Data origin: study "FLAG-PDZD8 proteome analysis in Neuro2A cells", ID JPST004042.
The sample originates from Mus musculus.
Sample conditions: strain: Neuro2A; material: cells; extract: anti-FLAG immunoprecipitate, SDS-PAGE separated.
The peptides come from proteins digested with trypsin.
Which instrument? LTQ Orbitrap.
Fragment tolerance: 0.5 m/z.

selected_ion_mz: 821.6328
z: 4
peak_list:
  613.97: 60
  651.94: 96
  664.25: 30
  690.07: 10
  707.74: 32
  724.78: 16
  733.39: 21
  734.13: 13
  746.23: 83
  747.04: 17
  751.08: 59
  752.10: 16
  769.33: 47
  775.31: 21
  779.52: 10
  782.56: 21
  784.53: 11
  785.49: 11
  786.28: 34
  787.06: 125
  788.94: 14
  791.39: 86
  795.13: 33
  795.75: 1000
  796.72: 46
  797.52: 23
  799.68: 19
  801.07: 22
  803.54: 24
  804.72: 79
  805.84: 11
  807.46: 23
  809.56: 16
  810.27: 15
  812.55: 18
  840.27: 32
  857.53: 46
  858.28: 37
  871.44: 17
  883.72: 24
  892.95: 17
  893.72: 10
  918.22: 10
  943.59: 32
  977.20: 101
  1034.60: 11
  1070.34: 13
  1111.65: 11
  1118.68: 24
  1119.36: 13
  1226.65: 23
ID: LAKVEGEESPADPAAAAASSNSDGGNPVAM(cam)QER 0.20; LAKVEGEESPADPAAAAASSNSDGGNPVAMQE(cam)R 0.10; LAKVEGEESPADPAAAAASSNSD(cam)GGNPVAMQER 0.05; something else 0.65
Measured neutral mass: 3282.502 Da
Labelled peaks (top candidate): 803.54 = y15(2+), 943.59 = b9, 1226.65 = b12, 613.97 = b12(2+), 733.39 = b15(2+), 883.72 = b19(2+), 795.75 = b17-H2O(2+) or b17-NH3(2+)